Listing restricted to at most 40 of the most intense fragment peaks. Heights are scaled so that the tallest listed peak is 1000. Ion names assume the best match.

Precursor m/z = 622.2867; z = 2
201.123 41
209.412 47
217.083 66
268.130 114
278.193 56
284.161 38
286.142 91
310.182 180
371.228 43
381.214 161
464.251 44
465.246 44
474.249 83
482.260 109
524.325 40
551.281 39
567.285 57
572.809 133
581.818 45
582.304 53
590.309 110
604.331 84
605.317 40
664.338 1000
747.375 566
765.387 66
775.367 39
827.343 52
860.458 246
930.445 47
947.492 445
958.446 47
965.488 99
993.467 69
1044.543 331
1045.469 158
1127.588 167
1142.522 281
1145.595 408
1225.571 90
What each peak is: 310.182 = y2; 567.285 = y4; 664.338 = y5; 958.446 = y7; 1045.469 = y8; 1142.522 = y9; 286.142 = b3; 747.375 = y6-H3PO4; 827.343 = y6-H2O; 860.458 = y7-H3PO4; 947.492 = y8-H3PO4; 474.249 = y8-H3PO4(2+); 1044.543 = y9-H3PO4; 268.130 = b3-H2O; 381.214 = b4-H2O; 482.260 = b5-H3PO4; 201.123 = SI internal
Call: TPSIT[+79.9663]PQEER[+6.0201]
Reliability: 99%
PTMs: phosphorylation on T5 and a heavy SILAC label on R10
Mass error: -0.0 ppm
Cleavages seen: 6 of 9
Protein match: Rho GTPase-activating protein 11A (ARHGAP11A, Q6P4F7)
Position in protein: 302-311
Taxon: Homo sapiens
Measured neutral mass: 1242.559 Da
Order taken from the database: I4-T5, Q7-E8, E9-R10

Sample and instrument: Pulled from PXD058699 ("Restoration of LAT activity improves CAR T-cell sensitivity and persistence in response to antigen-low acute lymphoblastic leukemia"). Derived from Homo sapiens. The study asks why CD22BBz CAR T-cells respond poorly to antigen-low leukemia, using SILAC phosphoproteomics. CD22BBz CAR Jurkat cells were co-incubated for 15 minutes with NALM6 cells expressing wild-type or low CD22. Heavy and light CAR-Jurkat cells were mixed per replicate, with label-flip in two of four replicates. Protein digestion was performed with trypsin. Acquisition instrument: Q Exactive HF-X. Processing: isotope clusters collapsed and converted to charge 1; other peaks left as measured.